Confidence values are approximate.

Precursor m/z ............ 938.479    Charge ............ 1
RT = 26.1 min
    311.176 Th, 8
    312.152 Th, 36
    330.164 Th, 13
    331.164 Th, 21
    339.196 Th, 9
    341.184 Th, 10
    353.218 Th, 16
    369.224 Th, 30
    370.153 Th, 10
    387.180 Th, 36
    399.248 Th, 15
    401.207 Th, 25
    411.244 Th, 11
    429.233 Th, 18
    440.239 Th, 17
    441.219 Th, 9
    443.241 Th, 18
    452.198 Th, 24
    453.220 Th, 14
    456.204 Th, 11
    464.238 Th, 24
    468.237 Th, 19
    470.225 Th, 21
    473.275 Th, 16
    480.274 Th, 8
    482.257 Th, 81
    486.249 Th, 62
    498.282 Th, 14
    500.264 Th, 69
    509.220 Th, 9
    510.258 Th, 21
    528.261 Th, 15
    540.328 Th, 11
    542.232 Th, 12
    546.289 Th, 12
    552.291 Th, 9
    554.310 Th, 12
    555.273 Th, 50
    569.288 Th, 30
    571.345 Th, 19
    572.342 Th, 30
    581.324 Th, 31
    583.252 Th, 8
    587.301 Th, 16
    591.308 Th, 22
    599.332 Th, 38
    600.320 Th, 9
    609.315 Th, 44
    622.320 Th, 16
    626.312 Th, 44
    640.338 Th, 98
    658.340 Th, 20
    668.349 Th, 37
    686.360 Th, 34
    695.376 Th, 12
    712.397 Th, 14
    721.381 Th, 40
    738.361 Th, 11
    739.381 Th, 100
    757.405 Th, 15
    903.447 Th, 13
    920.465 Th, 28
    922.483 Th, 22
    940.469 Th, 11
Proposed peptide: VTEVGLSAY
Certainty: 0.98
Calculated monoisotopic mass: 937.4757 Da
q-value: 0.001
Protein match: Zinc finger protein 106 (ZNF106, Q9H2Y7)
Position in protein: 27-35
Measured neutral mass: 937.472 Da
Stretches of unproven order: V1-T2
Peaks accounted for: 453.22 = y(4), 510.26 = y(5), 609.32 = y(6), 738.36 = y(7), 330.16 = b(3), 429.23 = b(4), 486.25 = b(5), 599.33 = b(6), 686.36 = b(7), 757.41 = b(8), 591.31 = y(6)-18, 468.24 = b(5)-18, 581.32 = b(6)-18, 668.35 = b(7)-18, 739.38 = b(8)-18, 571.35 = a(6), 920.47 = parent-18, 387.18 = int. TEVG

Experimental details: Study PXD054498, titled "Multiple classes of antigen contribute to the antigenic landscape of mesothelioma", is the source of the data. The sample is from Homo sapiens. Experimental condition: material: pleural effusion cells; clinical group: epithelioid malignant pleural mesothelioma; extract: HLA class I peptides (W6/32 immunoprecipitation). The peptides were measured without protease digestion. Source instrument: Bruker Daltonics timsTOF series.